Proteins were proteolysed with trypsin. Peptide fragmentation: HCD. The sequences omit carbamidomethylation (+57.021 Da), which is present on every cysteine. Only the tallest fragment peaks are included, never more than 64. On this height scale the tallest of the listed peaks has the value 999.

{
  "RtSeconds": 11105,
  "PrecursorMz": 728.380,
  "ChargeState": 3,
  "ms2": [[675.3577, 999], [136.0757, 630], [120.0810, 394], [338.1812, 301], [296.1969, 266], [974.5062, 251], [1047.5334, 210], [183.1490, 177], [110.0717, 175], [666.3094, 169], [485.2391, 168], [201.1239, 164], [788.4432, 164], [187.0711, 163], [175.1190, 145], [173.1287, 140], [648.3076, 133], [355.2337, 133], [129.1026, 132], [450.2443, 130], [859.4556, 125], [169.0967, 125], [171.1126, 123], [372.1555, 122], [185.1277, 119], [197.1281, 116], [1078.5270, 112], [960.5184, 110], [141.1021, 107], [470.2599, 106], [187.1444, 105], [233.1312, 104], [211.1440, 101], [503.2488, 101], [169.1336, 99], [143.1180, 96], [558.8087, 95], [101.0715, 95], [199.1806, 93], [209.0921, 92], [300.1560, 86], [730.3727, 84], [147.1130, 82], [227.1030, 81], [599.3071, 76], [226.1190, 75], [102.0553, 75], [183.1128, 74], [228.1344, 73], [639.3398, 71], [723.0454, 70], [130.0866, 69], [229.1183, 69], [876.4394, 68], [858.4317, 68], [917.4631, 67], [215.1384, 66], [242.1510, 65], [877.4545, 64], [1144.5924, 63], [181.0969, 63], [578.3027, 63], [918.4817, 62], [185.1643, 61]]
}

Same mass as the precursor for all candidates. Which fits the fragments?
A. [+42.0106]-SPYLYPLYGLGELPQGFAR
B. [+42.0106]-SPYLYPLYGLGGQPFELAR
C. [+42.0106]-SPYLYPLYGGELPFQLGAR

A - [+42.0106]-SPYLYPLYGLGELPQGFAR.

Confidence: 0.99
Explained peaks:
Imm-Q	101.0715
a1	102.0553
Imm-F	120.0810
Imm-Y	136.0757
GL-CO internal	143.1180
GL internal	171.1126
y1	175.1190
PL-CO internal	183.1490
GE internal	187.0711
b2-H2O	209.0921
PL internal	211.1440
PQ internal	226.1190
b2	227.1030
GLG internal	228.1344
LGE internal	300.1560
y6++	338.1812
b3-H2O	372.1555
y4	450.2443
b4-H2O	485.2391
b4	503.2488
y5	578.3027
b5-H2O	648.3076
b5	666.3094
y6	675.3577
y7	788.4432
b7-H2O	858.4317
b7	876.4394
y9	974.5062
b9-H2O	1078.5270
y11	1144.5924